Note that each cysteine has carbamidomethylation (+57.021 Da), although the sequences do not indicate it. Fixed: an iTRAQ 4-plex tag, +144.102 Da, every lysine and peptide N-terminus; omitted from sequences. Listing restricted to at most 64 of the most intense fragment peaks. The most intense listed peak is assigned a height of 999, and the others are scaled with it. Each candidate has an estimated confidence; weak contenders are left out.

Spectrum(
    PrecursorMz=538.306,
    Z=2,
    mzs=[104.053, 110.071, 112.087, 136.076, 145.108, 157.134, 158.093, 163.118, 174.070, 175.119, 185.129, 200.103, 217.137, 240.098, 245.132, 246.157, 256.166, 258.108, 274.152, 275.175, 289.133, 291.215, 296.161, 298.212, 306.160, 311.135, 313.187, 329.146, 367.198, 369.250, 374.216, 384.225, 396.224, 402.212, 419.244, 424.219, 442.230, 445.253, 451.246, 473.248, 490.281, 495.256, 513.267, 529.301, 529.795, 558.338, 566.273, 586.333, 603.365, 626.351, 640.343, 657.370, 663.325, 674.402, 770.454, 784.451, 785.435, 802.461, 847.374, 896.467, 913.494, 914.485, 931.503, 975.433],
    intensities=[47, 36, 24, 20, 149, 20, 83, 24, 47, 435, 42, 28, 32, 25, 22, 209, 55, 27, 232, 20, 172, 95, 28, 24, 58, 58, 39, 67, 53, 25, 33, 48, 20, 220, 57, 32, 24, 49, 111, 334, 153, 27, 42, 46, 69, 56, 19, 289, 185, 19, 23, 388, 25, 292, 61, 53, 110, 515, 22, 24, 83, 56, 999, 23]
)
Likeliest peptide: EQALALMR
Assignment confidence: firm, 99%
Modified residues: only the fixed ones; Chemical formula: C43[13C]3H82N13[15N]O13S; Monoisotopic mass: 1074.5977 Da; Cleavages seen: 7 of 7; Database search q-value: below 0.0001; Protein's organism: Mus musculus; Residues whose order the peaks leave open: none
Peak assignments: 104.053 -> M immonium, 112.087 -> R-NH3 immonium, 145.108 -> tag ion, 157.134 -> int AL-CO, 158.093 -> y1-NH3, 175.119 -> y1, 185.129 -> int AL, 200.103 -> int QA, 217.137 -> int LM-CO, 245.132 -> int LM, 246.157 -> a1, 256.166 -> int ALA, 274.152 -> b1, 289.133 -> y2-NH3, 298.212 -> int LAL, 306.160 -> y2, 313.187 -> int QAL, 369.250 -> int ALAL, 374.216 -> a2, 384.225 -> int QALA, 402.212 -> b2, 419.244 -> y3, 445.253 -> a3, 473.248 -> b3, 490.281 -> y4, 529.301 -> precursor-H2O++, 529.795 -> precursor-NH3++, 558.338 -> a4, 586.333 -> b4, 603.365 -> y5, 640.343 -> b5-NH3, 657.370 -> b5, 674.402 -> y6, 770.454 -> b6, 785.435 -> y7-NH3, 802.461 -> y7

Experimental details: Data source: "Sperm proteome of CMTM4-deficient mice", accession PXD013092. Taxonomy: Mus musculus. Recorded for this sample: material: sperm; itraq mix: Cmtm4 knockout and wild type. The protease used was trypsin. Instrument of acquisition: Q Exactive.